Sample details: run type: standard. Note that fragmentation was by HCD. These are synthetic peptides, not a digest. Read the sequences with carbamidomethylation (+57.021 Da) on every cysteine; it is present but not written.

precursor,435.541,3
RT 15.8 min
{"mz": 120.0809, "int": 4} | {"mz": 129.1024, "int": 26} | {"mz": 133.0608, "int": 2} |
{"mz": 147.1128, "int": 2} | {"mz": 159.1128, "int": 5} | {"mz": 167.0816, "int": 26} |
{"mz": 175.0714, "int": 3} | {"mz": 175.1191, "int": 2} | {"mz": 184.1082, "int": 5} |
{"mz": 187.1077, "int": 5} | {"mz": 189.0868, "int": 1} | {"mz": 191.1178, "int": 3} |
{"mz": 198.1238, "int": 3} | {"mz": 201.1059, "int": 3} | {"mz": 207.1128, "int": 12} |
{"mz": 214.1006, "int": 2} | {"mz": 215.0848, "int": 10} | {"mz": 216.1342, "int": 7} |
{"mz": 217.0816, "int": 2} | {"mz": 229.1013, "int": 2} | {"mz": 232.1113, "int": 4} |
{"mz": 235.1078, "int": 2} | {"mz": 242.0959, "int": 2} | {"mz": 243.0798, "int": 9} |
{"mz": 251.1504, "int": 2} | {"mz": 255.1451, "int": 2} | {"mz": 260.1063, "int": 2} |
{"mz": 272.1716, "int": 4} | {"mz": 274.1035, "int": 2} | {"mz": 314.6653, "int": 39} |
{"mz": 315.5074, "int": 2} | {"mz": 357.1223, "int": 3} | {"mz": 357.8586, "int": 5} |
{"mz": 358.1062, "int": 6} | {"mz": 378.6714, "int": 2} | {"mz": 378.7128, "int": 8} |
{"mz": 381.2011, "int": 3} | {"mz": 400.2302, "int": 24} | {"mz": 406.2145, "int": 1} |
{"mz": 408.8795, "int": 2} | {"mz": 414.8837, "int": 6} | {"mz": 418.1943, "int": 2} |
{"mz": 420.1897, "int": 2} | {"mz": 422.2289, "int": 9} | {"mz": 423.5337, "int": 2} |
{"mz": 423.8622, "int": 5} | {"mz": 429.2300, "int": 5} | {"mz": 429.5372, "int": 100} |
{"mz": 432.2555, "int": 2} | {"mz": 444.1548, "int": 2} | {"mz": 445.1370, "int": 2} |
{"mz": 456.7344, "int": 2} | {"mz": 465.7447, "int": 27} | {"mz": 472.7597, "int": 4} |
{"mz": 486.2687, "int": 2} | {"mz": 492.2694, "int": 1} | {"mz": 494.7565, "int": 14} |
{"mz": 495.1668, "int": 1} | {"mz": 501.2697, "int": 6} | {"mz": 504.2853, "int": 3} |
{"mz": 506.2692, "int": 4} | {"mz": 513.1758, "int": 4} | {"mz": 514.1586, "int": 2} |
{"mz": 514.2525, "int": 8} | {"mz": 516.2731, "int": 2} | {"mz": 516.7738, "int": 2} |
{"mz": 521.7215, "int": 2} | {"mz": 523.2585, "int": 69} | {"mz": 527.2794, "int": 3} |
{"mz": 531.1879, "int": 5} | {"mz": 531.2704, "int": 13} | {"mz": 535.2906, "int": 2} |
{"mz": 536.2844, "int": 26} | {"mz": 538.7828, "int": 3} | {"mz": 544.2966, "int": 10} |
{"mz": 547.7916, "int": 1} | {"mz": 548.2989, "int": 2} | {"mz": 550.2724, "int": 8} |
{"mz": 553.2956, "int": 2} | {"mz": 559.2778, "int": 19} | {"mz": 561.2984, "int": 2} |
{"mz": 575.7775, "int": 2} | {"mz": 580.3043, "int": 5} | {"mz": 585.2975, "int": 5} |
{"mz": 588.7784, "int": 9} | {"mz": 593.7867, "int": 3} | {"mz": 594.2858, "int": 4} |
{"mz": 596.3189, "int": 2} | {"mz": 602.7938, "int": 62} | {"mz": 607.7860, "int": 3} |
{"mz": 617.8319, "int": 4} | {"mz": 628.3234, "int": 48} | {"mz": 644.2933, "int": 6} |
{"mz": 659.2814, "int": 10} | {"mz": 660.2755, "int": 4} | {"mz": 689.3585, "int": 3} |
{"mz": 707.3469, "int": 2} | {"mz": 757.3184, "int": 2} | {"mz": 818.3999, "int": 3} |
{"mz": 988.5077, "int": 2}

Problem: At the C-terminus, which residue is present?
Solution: Arginine (R).

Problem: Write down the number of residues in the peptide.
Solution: The peptide is 12 residues long.

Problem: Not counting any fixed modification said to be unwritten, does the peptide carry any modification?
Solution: Modifications to report: none.

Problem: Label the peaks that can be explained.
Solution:
ion	m/z
y1	175.1191
y2	272.1716
y4	400.2302
y5	531.2704
y6	628.3234
y6(2+)	314.6653
y7(2+)	378.7128
y8(2+)	422.2289
y9(2+)	465.7447
y10(2+)	523.2585
y11(2+)	588.7784
b2	260.1063
y2-17	255.1451
y9-18(2+)	456.7344
b2-18	242.0959
b2-17	243.0798
b3-18	357.1223
b3-17	358.1062
b4-18	444.1548
b4-17	445.1370
b5-18	531.1879
b6-18	659.2814
b7-17	757.3184
b7-18(2+)	378.6714
a2	232.1113
parent-18(3+)	429.5372
int. SS	175.0714
int. SK-18	198.1238
int. PM-28	201.1059
int. SK	216.1342
int. PM	229.1013
int. DSSK	418.1943

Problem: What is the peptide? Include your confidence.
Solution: QMDSSKPMGAPR
P(correct): 99%

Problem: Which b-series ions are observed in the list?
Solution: b2.

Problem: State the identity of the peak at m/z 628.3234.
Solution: m/z 628.3234 = y6; the last 6 residues (PMGAPR), charge 1+.

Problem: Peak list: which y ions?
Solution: y1, y2, y4, y5, y6, y7, y8, y9, y10 and y11.